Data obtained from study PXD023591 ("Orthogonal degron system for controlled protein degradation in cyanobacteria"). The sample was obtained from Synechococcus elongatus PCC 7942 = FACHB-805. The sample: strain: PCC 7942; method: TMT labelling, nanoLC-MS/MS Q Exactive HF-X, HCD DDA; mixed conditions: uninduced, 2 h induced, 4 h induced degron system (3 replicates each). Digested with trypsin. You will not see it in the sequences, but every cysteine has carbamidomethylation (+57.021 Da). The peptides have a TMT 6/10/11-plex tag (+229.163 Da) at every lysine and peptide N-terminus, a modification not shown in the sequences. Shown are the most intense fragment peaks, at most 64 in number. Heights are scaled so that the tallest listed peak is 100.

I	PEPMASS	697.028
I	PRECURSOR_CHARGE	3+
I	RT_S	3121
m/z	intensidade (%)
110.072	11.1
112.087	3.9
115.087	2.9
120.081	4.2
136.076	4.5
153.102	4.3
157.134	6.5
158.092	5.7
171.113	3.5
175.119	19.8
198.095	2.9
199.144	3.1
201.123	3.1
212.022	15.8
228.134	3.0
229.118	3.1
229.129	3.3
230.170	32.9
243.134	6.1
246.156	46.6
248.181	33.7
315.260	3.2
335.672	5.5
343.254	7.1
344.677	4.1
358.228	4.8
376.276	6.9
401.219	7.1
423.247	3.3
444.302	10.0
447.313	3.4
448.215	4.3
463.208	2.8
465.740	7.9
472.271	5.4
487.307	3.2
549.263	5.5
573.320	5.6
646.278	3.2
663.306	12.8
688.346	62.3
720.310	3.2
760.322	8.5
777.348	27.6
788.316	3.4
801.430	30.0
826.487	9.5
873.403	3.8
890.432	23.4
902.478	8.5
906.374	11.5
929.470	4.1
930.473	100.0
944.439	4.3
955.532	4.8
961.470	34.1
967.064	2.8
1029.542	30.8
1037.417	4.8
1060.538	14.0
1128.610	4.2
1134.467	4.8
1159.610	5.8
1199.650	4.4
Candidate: QNTDLEVVAINNTSDAR
ID confidence: firm
Runners-up: nothing close
Formula: C83[13C]4H146N25[15N]O33
Bond coverage: 15 of 16
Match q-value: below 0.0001
Neutral mass: 2088.062 Da
Order not fixed by the main ion series: S14-D15
Marked peaks: 112.087 [R-NH3 immonium] | 158.092 [y1-NH3] | 171.113 [int. VA] | 175.119 [y1] | 199.144 [int. VV] | 201.123 [int. DL-CO] | 228.134 [int. IN] | 229.118 [int. DL] | 229.129 [y2-NH3] | 230.170 [cleaved tag] | 243.134 [int. LE] | 246.156 [y2] | 358.228 [b1] | 448.215 [y4] | 472.271 [b2] | 549.263 [y5] | 573.320 [b3] | 646.278 [y6-NH3] | 663.306 [y6] | 688.346 [b4] | 760.322 [y7-NH3] | 777.348 [y7] | 801.430 [b5] | 873.403 [y8-NH3] | 890.432 [y8] | 902.478 [a6] | 930.473 [b6] | 944.439 [y9-NH3] | 961.470 [y9] | 1029.542 [b7] | 1060.538 [y10] | 1128.610 [b8] | 1159.610 [y11] | 1199.650 [b9]